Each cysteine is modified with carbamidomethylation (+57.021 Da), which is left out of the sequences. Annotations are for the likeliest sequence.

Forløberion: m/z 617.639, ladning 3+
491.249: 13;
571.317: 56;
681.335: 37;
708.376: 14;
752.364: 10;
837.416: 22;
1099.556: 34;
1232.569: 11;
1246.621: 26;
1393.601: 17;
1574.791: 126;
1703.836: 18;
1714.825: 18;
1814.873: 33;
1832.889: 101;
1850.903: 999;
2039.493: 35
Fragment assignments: 491.249: b3; 571.317: y5; 708.376: y6; 752.364: b5; 837.416: y7; 1099.556: y9; 1246.621: y10; 1574.791: y12; 1703.836: y13; 1850.903: prec
First choice: FEK(hib)NFYVEHPEVAR
Certainty: very likely, 90%
Also possible: none
Elemental formula: C86H123N21O25; Theoretical neutral mass: 1849.8999 Da; Source protein: Probable ATP-dependent RNA helicase DDX17 (Ddx17, Q501J6); Residues: 51-64; Protein's organism: Mus musculus; Neutral mass: 1849.895 Da; Stretches of unproven order: Y6-V7, P10-R14

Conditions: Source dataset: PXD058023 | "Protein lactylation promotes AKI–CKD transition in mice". Sample from Mus musculus. Experimental condition: material: kidney. Peptides were generated by digestion with trypsin. What were the spectra measured on? timsTOF Pro. The peak lists were processed by MaxQuant, which moves fragments of known charge to their 1+ m/z.